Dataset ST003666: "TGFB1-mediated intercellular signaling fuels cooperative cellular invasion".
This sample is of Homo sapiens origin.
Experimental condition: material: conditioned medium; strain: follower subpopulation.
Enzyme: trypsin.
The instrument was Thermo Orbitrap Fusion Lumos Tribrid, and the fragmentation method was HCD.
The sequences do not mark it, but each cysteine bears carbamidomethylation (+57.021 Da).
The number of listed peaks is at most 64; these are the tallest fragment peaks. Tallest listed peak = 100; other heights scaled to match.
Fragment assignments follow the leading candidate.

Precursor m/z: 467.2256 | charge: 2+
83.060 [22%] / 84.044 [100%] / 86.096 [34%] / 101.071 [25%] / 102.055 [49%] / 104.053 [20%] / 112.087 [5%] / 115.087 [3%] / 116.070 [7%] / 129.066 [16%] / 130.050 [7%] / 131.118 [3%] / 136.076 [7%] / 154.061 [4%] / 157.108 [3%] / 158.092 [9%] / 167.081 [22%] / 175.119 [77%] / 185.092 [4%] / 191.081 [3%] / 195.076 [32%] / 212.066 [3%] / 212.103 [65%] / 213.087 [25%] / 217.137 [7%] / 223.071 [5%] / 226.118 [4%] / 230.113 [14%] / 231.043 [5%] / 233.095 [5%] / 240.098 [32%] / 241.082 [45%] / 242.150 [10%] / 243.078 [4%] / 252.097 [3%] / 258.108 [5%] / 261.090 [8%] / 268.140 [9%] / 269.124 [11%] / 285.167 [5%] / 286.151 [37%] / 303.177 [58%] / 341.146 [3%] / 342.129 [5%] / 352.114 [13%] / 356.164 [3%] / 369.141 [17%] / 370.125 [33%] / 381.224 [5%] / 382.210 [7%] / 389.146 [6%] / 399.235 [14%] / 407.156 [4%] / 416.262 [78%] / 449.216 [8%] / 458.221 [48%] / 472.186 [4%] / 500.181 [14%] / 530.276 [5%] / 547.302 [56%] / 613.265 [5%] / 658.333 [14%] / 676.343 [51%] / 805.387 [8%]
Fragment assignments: imm. E-H2O = 84.044, y3 = 416.262, y1 = 175.119, y2 = 303.177, y4 = 547.302, y5 = 676.343, imm. E = 102.055, parent-H2O^2+ = 458.221, b2-NH3 = 241.082, y2-NH3 = 286.151, imm. L/I = 86.096, b3-NH3 = 370.125, b2-H2O = 240.098, a1 = 101.071, imm. M = 104.053, b3-H2O = 369.141, y3-NH3 = 399.235, a2 = 230.113, b4-H2O = 500.181, y5-H2O = 658.333, LQ internal = 242.150, y1-NH3 = 158.092, y6 = 805.387, EM internal = 261.090, imm. R-NH3 = 112.087, EM-CO internal = 233.095, b5-H2O = 613.265, b2 = 258.108, y2-H2O = 285.167, y4-NH3 = 530.276, EM-H2O internal = 243.078, y1-H2O = 157.108
Peptide matches:
1. QEEMLQR [0.99]
PTMs: none | Molecular formula: C37H64N12O14S | Theoretical neutral mass: 932.4386 Da | Precursor mass error: -2.1 ppm | Explained intensity: 73% | Cleavages seen: 6 of 6 | Termini: one end was not made by the enzyme | Order taken from the database: none